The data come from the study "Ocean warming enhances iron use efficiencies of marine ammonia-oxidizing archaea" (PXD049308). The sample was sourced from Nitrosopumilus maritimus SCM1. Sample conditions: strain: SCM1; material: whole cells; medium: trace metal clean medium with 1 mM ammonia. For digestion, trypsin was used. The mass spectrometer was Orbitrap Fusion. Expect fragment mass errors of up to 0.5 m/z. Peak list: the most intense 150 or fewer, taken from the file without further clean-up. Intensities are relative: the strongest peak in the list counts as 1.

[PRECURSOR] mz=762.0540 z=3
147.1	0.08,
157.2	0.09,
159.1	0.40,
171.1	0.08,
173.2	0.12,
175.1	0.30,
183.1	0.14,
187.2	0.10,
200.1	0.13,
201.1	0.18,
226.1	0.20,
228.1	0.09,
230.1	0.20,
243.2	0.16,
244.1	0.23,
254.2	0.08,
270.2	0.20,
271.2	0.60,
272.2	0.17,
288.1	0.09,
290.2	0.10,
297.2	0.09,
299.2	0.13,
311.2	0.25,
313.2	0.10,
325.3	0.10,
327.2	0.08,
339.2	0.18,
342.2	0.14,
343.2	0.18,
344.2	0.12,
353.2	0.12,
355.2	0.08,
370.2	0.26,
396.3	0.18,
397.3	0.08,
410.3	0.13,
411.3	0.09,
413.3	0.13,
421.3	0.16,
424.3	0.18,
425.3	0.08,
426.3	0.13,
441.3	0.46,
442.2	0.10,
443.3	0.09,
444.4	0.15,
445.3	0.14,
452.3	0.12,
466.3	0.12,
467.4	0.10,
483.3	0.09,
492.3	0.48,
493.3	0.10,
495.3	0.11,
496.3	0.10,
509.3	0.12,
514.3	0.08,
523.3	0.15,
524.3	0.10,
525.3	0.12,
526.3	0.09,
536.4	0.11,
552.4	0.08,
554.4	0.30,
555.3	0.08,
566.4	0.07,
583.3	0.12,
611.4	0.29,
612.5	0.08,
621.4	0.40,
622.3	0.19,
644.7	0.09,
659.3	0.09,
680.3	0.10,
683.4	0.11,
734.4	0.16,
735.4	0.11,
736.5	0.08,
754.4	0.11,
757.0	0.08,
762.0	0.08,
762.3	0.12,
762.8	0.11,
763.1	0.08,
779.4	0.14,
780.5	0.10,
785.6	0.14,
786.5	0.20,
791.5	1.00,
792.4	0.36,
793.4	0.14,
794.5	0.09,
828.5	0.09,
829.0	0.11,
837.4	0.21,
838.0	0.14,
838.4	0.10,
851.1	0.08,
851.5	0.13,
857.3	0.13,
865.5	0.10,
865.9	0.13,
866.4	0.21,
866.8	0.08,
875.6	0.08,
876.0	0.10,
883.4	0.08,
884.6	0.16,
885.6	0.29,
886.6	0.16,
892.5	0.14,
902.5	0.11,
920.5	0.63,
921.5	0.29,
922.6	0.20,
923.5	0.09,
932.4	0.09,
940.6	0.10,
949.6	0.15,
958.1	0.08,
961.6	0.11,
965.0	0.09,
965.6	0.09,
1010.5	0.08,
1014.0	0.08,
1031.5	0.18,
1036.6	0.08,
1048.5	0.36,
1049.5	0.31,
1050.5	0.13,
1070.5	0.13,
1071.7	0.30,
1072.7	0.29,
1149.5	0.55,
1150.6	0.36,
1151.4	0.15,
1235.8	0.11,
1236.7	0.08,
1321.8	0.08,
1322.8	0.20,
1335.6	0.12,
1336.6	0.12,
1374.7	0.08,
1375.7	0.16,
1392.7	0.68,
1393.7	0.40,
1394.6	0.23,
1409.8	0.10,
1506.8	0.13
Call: AAQVALGPAIGWTQEGLEAMDR
Reliability: 0.99
Other candidates: n/a
Mods: none
Calculated monoisotopic mass: 2283.1318 Da
Mass error: +3.7 ppm
Matched intensity: 48%
Bond coverage: 19 of 21
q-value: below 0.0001
Source protein: Aldo/keto reductase (Nmar_0514, A9A1Z7)
Organism: Nitrosopumilus maritimus
Order taken from the database: P8-A9
Ion assignments:
- 175.1: y1
- 290.2: y2
- 421.3: y3
- 492.3: y4
- 621.4: y5
- 734.4: y6
- 791.5: y7
- 920.5: y8
- 1048.5: y9
- 1149.5: y10
- 1335.6: y11
- 1392.7: y12
- 837.4: y15(2+)
- 865.9: y16(2+)
- 958.1: y18(2+)
- 1071.7: y20(2+)
- 271.2: b3
- 370.2: b4
- 441.3: b5
- 554.4: b6
- 611.4: b7
- 779.4: b9
- 892.5: b10
- 949.6: b11
- 157.2: y1-H2O
- 902.5: y8-H2O
- 1031.5: y9-NH3
- 566.4: y10-H2O(2+)
- 254.2: b3-NH3
- 353.2: b4-NH3
- 424.3: b5-NH3
- 536.4: b6-H2O
- 875.6: b10-NH3
- 243.2: a3
- 159.1: imm W
- 442.2: b5 M+1
- 493.3: y4 M+1
- 555.3: b6 M+1
- 612.5: b7 M+1
- 622.3: y5 M+1
- 792.4: y7 M+1
- 921.5: y8 M+1
- 1049.5: y9 M+1
- 1150.6: y10 M+1
- 1336.6: y11 M+1
- 1393.7: y12 M+1